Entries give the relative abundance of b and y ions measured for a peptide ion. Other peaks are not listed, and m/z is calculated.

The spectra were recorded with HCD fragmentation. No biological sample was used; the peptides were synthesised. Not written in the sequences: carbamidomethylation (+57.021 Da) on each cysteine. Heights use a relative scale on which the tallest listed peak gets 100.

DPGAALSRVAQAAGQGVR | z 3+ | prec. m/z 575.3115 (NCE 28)
[
175.119, 7.9 y1
213.087, 13.2 b2
270.108, 18.4 b3
341.146, 18.4 b4
384.704, 5.3 b8^2
412.183, 10.5 b5
469.756, 5.3 b10^2
516.289, 13.2 y5
525.267, 7.9 b6
533.786, 7.9 b11^2
556.818, 5.3 y11^2
569.304, 23.7 b12^2
587.326, 10.5 y6
600.334, 34.2 y12^2
604.823, 5.3 b13^2
656.876, 47.4 y13^2
658.363, 7.9 y7
692.394, 100.0 y14^2
697.363, 5.3 b15^2
725.873, 2.6 b16^2
727.913, 29.0 y15^2
756.424, 79.0 y16^2
786.422, 5.3 y8
857.459, 5.3 y9
]

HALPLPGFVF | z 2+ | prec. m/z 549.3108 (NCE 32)
[
166.086, 52.0 y1
209.103, 22.0 b2
265.155, 26.0 y2
322.187, 38.0 b3
343.703, 10.0 b7^2
419.240, 14.0 b4
532.324, 78.0 b5
566.297, 11.0 y5
686.398, 100.0 b7
833.467, 100.0 b8
932.535, 8.0 b9
]

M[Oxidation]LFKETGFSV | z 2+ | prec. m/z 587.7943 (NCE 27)
[
118.086, 21.0 y1
205.118, 100.0 y2
261.127, 18.0 b2
352.187, 5.0 y3
408.195, 16.0 b3
409.208, 4.0 y4
412.205, 5.0 b7^2
485.739, 13.0 b8^2
510.256, 3.0 y5
529.255, 29.0 b9^2
536.290, 2.0 b4
639.298, 2.0 y6
665.333, 5.0 b5
766.380, 9.0 b6
767.393, 14.0 y7
823.402, 32.0 b7
914.462, 39.0 y8
970.470, 67.0 b8
1027.546, 5.0 y9
1057.502, 21.0 b9
]